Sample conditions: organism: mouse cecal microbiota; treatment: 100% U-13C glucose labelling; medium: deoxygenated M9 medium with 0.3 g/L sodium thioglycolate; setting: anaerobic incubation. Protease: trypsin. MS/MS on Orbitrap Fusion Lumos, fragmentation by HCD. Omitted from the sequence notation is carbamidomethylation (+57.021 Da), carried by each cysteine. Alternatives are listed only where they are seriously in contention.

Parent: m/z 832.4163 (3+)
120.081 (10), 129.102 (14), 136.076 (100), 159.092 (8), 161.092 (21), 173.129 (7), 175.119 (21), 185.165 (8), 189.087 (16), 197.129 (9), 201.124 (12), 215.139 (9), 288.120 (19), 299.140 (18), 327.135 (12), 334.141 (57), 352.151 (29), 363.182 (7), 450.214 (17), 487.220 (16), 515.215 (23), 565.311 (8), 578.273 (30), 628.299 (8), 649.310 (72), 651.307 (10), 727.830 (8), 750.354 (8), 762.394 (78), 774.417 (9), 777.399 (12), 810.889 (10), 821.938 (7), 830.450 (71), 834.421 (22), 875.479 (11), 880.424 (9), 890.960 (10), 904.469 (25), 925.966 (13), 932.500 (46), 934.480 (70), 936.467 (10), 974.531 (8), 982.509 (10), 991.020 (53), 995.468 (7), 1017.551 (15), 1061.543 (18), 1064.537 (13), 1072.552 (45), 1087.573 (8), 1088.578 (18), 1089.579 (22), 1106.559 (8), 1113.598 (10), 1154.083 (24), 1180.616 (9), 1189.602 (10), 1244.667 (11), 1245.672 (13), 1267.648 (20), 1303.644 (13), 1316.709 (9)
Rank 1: TSYYISLNHLNQEGIIAQSGMR, probability 0.99
Precursor error: -0.2 ppm
Share of listed intensity explained: 69%
Bonds covered: 18 of 21
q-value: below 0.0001
Fragment annotation: 136.076 = imm(Y), 762.394 = y7, 649.310 = y6, 934.480 = y17^2, 334.141 = b3-H2O, 991.020 = y18^2, 932.500 = y9, 1072.552 = y19^2, 578.273 = y5, 352.151 = b3, 1154.083 = y20^2, 515.215 = b4, 834.421 = y15^2, 161.092 = a2, 175.119 = y1, 299.140 = int. YY-CO, 1061.543 = y10, 450.214 = y4, 487.220 = a4, 189.087 = b2, 925.966 = y17-NH3^2, 1303.644 = y12, 777.399 = y14^2, 327.135 = int. YY, 201.124 = int. IS, 875.479 = y8, 982.509 = y18-NH3^2, 1189.602 = y11, 810.889 = b14^2, 890.960 = y16^2, 628.299 = b5, 363.182 = y3, 173.129 = int. IS-CO